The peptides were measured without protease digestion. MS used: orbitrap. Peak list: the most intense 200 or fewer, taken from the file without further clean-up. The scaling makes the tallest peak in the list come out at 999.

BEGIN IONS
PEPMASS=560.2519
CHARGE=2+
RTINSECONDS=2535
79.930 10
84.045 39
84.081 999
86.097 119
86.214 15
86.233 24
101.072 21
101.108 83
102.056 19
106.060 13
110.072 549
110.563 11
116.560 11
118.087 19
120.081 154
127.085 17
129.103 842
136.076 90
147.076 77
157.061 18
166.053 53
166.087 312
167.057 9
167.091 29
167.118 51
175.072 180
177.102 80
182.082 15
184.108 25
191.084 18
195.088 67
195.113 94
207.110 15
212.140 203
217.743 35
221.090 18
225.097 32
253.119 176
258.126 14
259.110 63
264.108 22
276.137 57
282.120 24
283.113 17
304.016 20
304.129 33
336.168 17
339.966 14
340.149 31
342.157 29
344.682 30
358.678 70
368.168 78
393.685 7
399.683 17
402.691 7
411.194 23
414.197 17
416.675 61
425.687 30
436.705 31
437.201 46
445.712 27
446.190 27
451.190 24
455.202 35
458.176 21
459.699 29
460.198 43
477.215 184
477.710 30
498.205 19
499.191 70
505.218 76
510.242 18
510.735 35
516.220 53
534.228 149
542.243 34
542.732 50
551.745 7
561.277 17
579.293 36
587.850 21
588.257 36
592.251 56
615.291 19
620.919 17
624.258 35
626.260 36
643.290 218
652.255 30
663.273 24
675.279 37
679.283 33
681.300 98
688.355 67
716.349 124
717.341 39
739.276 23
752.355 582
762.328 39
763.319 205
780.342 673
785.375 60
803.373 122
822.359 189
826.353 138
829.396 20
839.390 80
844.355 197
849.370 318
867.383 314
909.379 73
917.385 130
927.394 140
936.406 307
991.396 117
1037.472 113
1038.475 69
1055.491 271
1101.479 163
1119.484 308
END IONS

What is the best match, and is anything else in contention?
KM(+15.99)YFGHSSF (near certain, 99%)

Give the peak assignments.
mz,ion
166.087,y1
253.119,y2
340.149,y3
477.215,y4
534.228,y5
681.300,y6
844.355,y7
991.396,y8
276.137,b2
643.290,b5
780.342,b6
867.383,b7
477.710,b8²⁺
516.220,y5-H2O
826.353,y7-H2O
927.394,y8-CH4SO
212.140,b2-CH4SO
258.126,b2-H2O
259.110,b2-NH3
579.293,b5-CH4SO
626.260,b5-NH3
716.349,b6-CH4SO
762.328,b6-H2O
763.319,b6-NH3
849.370,b7-H2O
425.687,b7-NH3²⁺
936.406,b8-H2O
101.108,a1
615.291,a5
752.355,a6
839.390,a7
551.745,precursor-NH3²⁺
1119.484,precursor
147.076,int(SS-CO)
157.061,int(SS-H2O)
167.091,int(GH-CO)
175.072,int(SS)
195.088,int(GH)
225.097,int(HS)
264.108,int(GHS-H2O)
282.120,int(GHS)
342.157,int(FGH)
458.176,int(M(+15.99)YF)
505.218,int(YFGH)
84.081,K-NH3 immonium
110.072,H immonium
120.081,F immonium
136.076,Y immonium

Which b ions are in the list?
b2, b5, b6, b7 and b8.

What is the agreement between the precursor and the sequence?
Calculated m/z: 560.2500; error: +3.3 ppm.